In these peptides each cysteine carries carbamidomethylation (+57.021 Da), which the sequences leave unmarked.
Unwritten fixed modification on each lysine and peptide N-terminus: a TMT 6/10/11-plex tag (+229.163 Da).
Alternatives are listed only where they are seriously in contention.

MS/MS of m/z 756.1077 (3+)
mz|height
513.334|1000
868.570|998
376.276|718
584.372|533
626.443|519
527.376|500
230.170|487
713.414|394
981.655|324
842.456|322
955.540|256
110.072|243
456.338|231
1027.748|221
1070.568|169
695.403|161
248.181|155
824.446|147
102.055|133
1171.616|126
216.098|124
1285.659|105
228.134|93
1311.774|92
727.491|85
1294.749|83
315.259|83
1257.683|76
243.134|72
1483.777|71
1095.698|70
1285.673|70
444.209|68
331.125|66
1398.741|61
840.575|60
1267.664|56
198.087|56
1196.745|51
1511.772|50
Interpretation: LIAVEILNTDLEEAHK
Estimated probability: 99%
Calculated mass: 2265.2986 Da
Precursor error: +1.2 ppm
Intensity explained: 91%
Bonds covered: 13 of 15
Source protein: Glycosyl transferase (CNH36_01090, A0A2X2UMS7)
Neutral mass: 2265.301 Da
Ion assignments:
513.334  y2
868.570  b6
376.276  y1
584.372  y3
626.443  b4
527.376  b3
230.170  cleaved tag
713.414  y4
981.655  b7
842.456  y5
955.540  y6
110.072  Imm-H
456.338  b2
1070.568  y7
695.403  y4-18
824.446  y5-18
102.055  Imm-E
1171.616  y8
216.098  int NT
1285.659  y9
228.134  int LN
1311.774  b10
1294.749  b10-17
315.259  a1
243.134  int EI
1095.698  b8
444.209  int LNTD
331.125  int NTD
1398.741  y10
840.575  a6
198.087  int NT-18
1196.745  b9

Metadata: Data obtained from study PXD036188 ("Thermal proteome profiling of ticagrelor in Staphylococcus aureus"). The analysed material came from Staphylococcus aureus. Sample conditions: tmt mix: ticagrelor doses and temperatures (2D thermal proteome profiling). Peptides were produced with trypsin as the protease. The measurements were made on Q Exactive.